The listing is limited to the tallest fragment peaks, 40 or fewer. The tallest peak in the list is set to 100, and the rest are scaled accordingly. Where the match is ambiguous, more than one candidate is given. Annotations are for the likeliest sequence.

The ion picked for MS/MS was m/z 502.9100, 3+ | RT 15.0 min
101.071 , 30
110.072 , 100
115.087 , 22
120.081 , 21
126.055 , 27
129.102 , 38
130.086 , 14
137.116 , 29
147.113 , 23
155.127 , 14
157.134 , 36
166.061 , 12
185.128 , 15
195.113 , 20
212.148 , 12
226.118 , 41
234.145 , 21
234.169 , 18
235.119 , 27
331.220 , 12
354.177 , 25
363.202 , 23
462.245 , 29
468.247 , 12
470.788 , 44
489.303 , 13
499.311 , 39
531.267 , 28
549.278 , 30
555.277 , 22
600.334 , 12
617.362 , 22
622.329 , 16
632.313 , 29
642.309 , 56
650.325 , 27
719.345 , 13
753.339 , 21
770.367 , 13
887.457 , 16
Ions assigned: Imm-Q (101.071), Imm-F (120.081), y1-H2O (129.102), y1-NH3 (130.086), y1 (147.113), y2 (234.145), y3-H2O (363.202), b4 (462.245), y4 (468.247), b5-H2O (531.267), b5 (549.278), y5 (555.277), a6 (622.329), b6-H2O (632.313), y6 (642.309), b6 (650.325), b7-H2O (719.345), y7-NH3 (753.339), y7 (770.367)
Putative IDs: {"RTFGSTSQSSSFSK": "99%"}
Calculated monoisotopic mass: 1505.7110 Da
Precursor error: -1.9 ppm
Share of listed intensity explained: 46%
Bonds covered: 9 of 13
From protein: Zinc finger protein 644 (ZNF644, Q9H582)
Protein positions: 663-676

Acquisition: Species of origin: Homo sapiens. Sample details: strain: HEK293; material: cells; extract: total proteome; method: SILAC labelling; fraction: 03. Protease for the digest: trypsin. Fragmented using HCD.